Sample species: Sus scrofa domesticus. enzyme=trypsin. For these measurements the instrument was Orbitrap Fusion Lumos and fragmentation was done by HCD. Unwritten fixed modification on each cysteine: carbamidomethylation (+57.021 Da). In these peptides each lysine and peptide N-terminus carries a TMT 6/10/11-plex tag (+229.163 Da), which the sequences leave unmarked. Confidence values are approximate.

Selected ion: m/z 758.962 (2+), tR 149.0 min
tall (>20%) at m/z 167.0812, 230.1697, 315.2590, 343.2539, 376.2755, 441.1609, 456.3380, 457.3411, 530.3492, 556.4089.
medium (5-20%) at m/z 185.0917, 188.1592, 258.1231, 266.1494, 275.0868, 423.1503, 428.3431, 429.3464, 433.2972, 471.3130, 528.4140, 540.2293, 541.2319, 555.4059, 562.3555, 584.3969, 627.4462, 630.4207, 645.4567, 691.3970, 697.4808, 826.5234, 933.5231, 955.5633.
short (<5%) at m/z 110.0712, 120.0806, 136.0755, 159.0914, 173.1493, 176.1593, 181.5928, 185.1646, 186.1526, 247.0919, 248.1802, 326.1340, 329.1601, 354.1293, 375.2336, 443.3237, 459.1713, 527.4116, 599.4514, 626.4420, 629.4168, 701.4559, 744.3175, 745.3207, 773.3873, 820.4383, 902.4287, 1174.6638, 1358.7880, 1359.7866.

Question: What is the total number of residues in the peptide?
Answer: 8 residues.

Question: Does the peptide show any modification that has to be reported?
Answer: None to report.

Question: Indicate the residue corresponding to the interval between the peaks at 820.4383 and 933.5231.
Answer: The residue mass of leucine or isoleucine (L/I) is 113.0841, which matches the gap of 113.0848.

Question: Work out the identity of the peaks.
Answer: y1 +K at 376.2755, y2 +W at 562.3555, y3 +E at 691.3970, y4 +E at 820.4383, y5 +L at 933.5231, y7 +QI at 1174.6638, b1 +I at 343.2539, b2 +Q at 471.3130, b3 +I at 584.3969, b4 +L at 697.4808, b5 +E at 826.5234, b6 +E at 955.5633, a1 at 315.2590, imm W at 159.0914, cleaved tag at 230.1697

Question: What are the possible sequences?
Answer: {"IQILEEWK": "near certain, 99%"}

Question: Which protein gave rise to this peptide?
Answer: NAD(P)H dehydrogenase [quinone] 1 (NQO1, A0A8D1K4J0), residues 205 to 212; the same sequence is also encoded elsewhere (other genes: 4).

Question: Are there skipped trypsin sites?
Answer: None were missed.

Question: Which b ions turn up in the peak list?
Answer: b1, b2, b3, b4, b5 and b6.

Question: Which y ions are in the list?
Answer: y1, y2, y3, y4, y5 and y7.